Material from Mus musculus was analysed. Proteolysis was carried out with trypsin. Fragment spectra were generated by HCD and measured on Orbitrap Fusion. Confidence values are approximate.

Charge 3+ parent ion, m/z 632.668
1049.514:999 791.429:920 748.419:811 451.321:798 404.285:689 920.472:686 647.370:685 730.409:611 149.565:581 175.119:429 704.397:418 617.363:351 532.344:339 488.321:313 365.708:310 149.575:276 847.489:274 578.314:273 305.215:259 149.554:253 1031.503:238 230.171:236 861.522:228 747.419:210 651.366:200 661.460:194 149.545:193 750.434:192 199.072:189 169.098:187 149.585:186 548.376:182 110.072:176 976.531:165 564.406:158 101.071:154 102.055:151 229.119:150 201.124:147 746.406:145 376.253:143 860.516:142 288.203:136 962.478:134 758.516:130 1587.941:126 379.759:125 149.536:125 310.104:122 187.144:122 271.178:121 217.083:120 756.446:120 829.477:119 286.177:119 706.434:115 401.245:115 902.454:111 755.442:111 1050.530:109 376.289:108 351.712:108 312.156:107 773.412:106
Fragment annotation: 175.119 = y1 +R, 288.203 = y2 +L, 488.321 = y4 +SI, 617.363 = y5 +E, 704.397 = y6 +S, 791.429 = y7 +S, 920.472 = y8 +E, 1049.514 = y9 +E, 404.285 = b1 +[+304.2071]-V, 532.344 = b2 +Q, 647.370 = b3 +D, 748.419 = b4 +T, 847.489 = b5 +V, 976.531 = b6 +E, 271.178 = y2-NH3, 773.412 = y7-H2O, 902.454 = y8-H2O, 1031.503 = y9-H2O, 730.409 = b4-H2O, 829.477 = b5-H2O, 376.289 = a1, 199.072 = int. DT-H2O, 201.124 = int. TV, 217.083 = int. DT, 229.119 = int. VE, 101.071 = immonium Q, 102.055 = immonium E, 305.215 = whole tag
Suggested sequence: [+304.2071]-VQDTVEESSESILR (99%)
Modifications: a TMTpro tag on the N-terminus | Explained intensity: 58% | Taxon: Mus musculus | Residues whose order the peaks leave open: S11-I12